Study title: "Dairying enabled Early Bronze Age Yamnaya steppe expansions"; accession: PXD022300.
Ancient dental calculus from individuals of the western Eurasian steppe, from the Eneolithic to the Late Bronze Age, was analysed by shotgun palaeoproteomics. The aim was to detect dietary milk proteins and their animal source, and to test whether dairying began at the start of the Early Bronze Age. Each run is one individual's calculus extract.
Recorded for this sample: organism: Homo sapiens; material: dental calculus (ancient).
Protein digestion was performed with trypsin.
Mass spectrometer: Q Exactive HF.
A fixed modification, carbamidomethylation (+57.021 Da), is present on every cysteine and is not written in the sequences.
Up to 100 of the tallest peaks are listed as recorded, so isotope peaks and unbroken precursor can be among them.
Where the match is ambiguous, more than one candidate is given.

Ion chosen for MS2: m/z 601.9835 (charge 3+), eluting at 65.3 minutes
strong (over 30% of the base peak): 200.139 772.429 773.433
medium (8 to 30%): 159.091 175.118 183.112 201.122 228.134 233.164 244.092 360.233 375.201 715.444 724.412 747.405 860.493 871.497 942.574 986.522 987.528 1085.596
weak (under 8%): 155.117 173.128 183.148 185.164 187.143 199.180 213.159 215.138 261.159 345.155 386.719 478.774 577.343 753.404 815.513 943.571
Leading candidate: NLFTGWVDVPLSDKGR
Estimated probability: 0.99
Formula: C82H126N22O24
Intensity explained: 77%
Bonds covered: 8 of 15
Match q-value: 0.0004
Measured neutral mass: 1802.929 Da
Order taken from the database: N1-L2, T4-W6, P10-D13, K14-G15
Peak identities: y1 +R 175.118, y3 +KG 360.233, y7 772.429, y7²⁺ 386.719, y8 +V 871.497, y9 +D 986.522, y10 +V 1085.596, b2 +NL 228.134, b3 +F 375.201, a2 200.139, int. LS-CO 173.128, int. LS-H2O 183.112, int. LS 201.122, int. LF-CO 233.164, int. LF 261.159, int. TGW 345.155, W immonium 159.091, y7 isotope 773.433, y9 isotope 987.528